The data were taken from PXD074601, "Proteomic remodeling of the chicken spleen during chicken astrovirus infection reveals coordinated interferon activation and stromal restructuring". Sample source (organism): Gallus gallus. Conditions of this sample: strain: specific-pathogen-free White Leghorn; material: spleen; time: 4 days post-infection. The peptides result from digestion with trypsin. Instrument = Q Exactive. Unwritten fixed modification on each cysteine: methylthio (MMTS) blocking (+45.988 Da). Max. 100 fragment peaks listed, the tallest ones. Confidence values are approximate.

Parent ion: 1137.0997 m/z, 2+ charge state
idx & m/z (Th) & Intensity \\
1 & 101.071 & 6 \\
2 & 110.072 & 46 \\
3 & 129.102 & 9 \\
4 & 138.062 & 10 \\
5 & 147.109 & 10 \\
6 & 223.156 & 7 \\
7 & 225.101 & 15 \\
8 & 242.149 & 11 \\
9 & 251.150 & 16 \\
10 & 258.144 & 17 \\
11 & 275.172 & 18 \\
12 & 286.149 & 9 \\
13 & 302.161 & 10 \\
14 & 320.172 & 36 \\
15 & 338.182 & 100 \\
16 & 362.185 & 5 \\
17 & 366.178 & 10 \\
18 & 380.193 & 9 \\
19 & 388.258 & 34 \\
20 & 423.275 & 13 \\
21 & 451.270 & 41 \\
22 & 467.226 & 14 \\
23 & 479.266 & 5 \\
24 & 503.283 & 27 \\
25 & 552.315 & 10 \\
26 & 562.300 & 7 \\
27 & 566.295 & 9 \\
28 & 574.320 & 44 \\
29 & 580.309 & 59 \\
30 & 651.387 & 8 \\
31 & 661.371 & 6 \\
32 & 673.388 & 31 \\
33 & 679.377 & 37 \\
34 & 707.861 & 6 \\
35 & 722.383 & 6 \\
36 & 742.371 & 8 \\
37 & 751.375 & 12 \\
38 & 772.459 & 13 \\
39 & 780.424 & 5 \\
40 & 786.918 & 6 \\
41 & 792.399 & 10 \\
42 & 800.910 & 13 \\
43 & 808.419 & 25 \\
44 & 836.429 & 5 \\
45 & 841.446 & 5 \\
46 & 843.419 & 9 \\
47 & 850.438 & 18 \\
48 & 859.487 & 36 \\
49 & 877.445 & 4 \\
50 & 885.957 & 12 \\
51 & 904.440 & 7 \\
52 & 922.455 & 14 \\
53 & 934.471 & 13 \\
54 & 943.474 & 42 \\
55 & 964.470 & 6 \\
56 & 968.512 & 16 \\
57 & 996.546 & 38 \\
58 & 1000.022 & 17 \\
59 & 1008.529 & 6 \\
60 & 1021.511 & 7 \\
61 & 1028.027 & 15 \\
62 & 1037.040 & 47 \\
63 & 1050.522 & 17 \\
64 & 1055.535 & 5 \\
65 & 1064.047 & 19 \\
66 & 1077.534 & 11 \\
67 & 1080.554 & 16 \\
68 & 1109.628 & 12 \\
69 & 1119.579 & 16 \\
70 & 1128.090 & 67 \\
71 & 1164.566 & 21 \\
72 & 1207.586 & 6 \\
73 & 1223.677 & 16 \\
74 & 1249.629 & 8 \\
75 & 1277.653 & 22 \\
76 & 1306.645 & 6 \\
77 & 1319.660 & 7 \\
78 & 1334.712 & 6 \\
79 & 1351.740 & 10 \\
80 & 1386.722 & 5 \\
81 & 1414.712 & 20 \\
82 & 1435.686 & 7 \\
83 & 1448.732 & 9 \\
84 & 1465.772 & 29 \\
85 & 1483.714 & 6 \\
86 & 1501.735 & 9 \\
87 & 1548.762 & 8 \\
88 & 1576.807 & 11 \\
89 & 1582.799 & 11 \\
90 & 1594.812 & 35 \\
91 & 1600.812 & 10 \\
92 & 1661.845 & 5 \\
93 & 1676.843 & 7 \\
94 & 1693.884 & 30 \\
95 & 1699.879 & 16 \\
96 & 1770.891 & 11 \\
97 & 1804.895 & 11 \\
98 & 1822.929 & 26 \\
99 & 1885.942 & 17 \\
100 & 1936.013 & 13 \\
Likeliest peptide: ISHLEVENQNLHSVVADLQK (very high, 99%)
Formula: C98H161N29O33 | Share of listed intensity explained: 87% | Backbone bonds with an ion: 19 of 19 | Source protein: Elongation factor 1-delta (EEF1D, A0A8V0Y744) | Location: 539-558 | Measured neutral mass: 2272.185 Da | Order not shown by the fragments: none
Explained peaks: 101.07 [immonium Q], 110.07 [immonium H], 129.10 [y1-H2O], 223.16 [int. HL-CO], 225.10 [int. SH], 242.15 [int. LQ], 251.15 [int. HL], 258.14 [y2-NH3], 275.17 [y2], 320.17 [b3-H2O], 338.18 [b3], 362.19 [int. HLE-H2O], 380.19 [int. HLE], 388.26 [y3], 423.28 [a4], 451.27 [b4], 467.23 [int. SHLE], 503.28 [y4], 552.32 [a5], 562.30 [b5-H2O], 574.32 [y5], 580.31 [b5], 651.39 [a6], 661.37 [b6-H2O], 673.39 [y6], 679.38 [b6], 707.86 [b12(2+)], 742.37 [b13-H2O(2+)], 751.38 [b13(2+)], 772.46 [y7], 780.42 [a7], 792.40 [b14-NH3(2+)], 800.91 [b14(2+)], 808.42 [b7], 841.45 [b15-H2O(2+)], 850.44 [b15(2+)], 859.49 [y8], 877.45 [b16-NH3(2+)], 885.96 [b16(2+)], 922.46 [b8], 934.47 [b17-H2O(2+)], 943.47 [b17(2+)], 968.51 [y17(2+)], 996.55 [y9], 1000.02 [b18(2+)], 1028.03 [y18-H2O(2+)], 1037.04 [y18(2+)], 1050.52 [b9], 1055.54 [b19-NH3(2+)], 1064.05 [b19(2+)], 1080.55 [y19(2+)], 1109.63 [y10], 1128.09 [p-H2O(2+)], 1164.57 [b10], 1223.68 [y11], 1277.65 [b11], 1334.71 [y12-NH3], 1351.74 [y12], 1386.72 [a12], 1414.71 [b12], 1465.77 [y13], 1483.71 [b13-H2O], 1501.74 [b13], 1576.81 [y14-H2O], 1582.80 [b14-H2O], 1594.81 [y14], 1600.81 [b14], 1676.84 [y15-NH3], 1693.88 [y15], 1699.88 [b15], 1822.93 [y16], 1885.94 [b17], 1936.01 [y17]